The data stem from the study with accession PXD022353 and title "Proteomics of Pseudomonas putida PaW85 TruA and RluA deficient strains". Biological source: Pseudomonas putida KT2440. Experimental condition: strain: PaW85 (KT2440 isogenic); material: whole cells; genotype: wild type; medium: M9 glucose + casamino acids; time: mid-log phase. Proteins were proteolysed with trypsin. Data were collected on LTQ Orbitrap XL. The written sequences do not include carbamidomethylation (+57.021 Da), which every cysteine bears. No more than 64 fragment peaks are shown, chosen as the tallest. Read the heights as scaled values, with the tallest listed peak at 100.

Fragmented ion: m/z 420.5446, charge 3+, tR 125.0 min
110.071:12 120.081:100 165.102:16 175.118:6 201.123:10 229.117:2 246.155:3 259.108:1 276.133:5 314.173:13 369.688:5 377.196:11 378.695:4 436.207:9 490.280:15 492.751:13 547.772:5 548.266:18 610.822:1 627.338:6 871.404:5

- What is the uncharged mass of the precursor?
  1258.612 Da [(m/z − 1.00728) × 3].

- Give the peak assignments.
  175.12 y1 +R | 246.16 y2 +A | 377.20 y3 +M | 490.28 y4 +L | 627.34 y5 +H | 314.17 y5++ | 378.70 y6++ +E | 871.40 y7 +D | 436.21 y7++ | 492.75 y8++ +L | 276.13 b2 +FQ | 369.69 y6-H2O++ | 547.77 y9-H2O++ | 548.27 y9-NH3++ | 259.11 b2-NH3 | 201.12 internal LD-CO | 229.12 internal LD | 110.07 imm H | 120.08 imm F

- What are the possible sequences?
  FQLDEHLMAR, 0.99